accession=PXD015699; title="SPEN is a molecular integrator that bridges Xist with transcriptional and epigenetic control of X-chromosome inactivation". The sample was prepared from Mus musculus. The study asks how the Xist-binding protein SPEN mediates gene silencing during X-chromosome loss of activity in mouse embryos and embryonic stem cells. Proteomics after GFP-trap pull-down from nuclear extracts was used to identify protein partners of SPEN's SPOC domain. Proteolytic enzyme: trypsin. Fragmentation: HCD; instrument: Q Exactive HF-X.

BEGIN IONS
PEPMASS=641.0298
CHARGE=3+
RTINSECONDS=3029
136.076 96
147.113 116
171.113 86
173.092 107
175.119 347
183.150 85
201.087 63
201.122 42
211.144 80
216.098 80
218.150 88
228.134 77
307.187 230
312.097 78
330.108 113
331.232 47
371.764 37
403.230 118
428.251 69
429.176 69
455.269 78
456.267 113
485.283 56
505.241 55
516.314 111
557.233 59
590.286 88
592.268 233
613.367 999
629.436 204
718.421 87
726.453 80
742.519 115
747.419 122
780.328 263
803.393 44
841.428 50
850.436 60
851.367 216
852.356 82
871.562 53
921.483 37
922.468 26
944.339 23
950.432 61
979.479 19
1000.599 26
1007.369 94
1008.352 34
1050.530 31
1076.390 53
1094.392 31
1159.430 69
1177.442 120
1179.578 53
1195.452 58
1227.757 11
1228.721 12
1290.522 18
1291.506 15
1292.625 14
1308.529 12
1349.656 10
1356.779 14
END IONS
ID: AEKVHELNEEIGKLLAK (prob. 0.99)
Formula: C85H145N23O27 | Calculated mass: 1920.0680 Da | Precursor error: -0.2 ppm | Protein: Putative RNA-binding protein Luc7-like 1 (Luc7l, Q9CYI4) | Position in protein: 123-139 | Measured neutral mass: 1920.068 Da | Order taken from the database: A1-E2, K3-V4, E6-N8, G12-L14
Peak labels: y6 (629.436) | y13(2+) (747.419) | y1 (147.113) | y7 (742.519) | a2 (173.092) | y2 (218.150) | b10(2+) (590.286) | b4 (428.251) | b2 (201.087) | y8 (871.562) | y3 (331.232) | y2-17 (201.122) | b8 (921.483) | y7(2+) (371.764) | b9 (1050.530) | y9 (1000.599) | y12 (1356.779)
Apparently also in the isolation window: SQSSHSYDDSTLPLIDR/3 at m/z 640.97, with y1 (175.119) | b2 (216.098) | y3 (403.230) | y4 (516.314) | y5 (613.367) | y6 (726.453) | b9 (1007.369) | b11 (1195.452) | b12 (1308.529)